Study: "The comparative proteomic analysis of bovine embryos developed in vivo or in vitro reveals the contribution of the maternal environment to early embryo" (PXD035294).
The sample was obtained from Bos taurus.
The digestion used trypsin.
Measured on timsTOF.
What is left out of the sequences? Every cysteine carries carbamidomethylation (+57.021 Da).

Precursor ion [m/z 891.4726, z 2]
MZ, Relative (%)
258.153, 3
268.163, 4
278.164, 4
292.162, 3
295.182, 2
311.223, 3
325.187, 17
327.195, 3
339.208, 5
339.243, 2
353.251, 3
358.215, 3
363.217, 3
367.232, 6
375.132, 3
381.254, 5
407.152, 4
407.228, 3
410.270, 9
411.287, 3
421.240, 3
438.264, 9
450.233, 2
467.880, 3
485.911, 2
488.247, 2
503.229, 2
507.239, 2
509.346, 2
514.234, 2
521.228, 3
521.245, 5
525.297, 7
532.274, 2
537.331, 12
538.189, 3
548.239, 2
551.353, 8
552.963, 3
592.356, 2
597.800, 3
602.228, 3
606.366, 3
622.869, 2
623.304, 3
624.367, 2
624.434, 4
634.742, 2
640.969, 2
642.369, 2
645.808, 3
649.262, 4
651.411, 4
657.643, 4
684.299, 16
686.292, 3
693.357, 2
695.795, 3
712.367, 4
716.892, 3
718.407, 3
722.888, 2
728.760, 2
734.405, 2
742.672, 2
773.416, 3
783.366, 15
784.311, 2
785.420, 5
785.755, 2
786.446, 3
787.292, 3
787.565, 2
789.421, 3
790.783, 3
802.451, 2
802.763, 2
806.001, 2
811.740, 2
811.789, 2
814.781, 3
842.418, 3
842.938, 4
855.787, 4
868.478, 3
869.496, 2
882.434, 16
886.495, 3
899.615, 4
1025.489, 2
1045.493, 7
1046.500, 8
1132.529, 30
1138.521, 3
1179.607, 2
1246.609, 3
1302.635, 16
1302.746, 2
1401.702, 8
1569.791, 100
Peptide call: VLPAVGISYVVYENMK - high, 99%
Modifications: none | Formula: C83H132N18O23S | Calculated monoisotopic mass: 1780.9433 Da | Precursor mass error: -7.1 ppm | Share of listed intensity explained: 51% | Bonds covered: 9 of 15 | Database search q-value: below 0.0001 | Taxon: Bos taurus | Residues the ladder does not order: V1-L2, P3-A4, Y12-K16
What each peak is:
  684.299 y5
  783.366 y6
  882.434 y7
  1045.493 y8
  1132.529 y9
  623.304 y10^2
  1302.635 y11
  1401.702 y12
  1569.791 y14
  537.331 b6
  503.229 y4-H2O
  509.346 a6
  268.163 int(PAV)
  325.187 int(PAVG)
  375.132 int(ENM)
  407.152 int(YEN)
  525.297 int(PAVGIS)
  1046.500 y8 13C